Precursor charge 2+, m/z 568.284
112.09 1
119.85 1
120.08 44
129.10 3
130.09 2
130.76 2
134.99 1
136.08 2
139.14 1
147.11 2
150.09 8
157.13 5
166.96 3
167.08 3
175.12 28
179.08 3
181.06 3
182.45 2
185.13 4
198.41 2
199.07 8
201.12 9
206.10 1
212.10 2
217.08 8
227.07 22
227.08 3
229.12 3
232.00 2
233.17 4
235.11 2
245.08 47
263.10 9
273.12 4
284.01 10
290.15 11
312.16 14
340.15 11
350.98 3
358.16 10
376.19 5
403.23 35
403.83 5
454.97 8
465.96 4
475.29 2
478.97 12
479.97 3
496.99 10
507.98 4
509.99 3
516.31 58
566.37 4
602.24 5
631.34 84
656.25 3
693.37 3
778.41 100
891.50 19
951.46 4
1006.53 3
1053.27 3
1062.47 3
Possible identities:
#1 EDIFDIIDR | 99%
Modifications: none
Formula: C50H78N12O18
Cleavages seen: 8 of 8
Neutral mass: 1134.553 Da
Matched peaks:
112.09	imm(R-NH3)
120.08	imm(F)
175.12	y1
201.12	int DI-CO
217.08	a2
227.07	b2-H2O
229.12	int DI
235.11	int FD-CO
245.08	b2
263.10	int FD
273.12	y2-NH3
290.15	y2
340.15	b3-H2O
358.16	b3
376.19	int DIF
403.23	y3
516.31	y4
602.24	b5-H2O
631.34	y5
778.41	y6
891.50	y7
1006.53	y8

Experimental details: The biological source of the sample is Homo sapiens. Fragment ions were generated by HCD.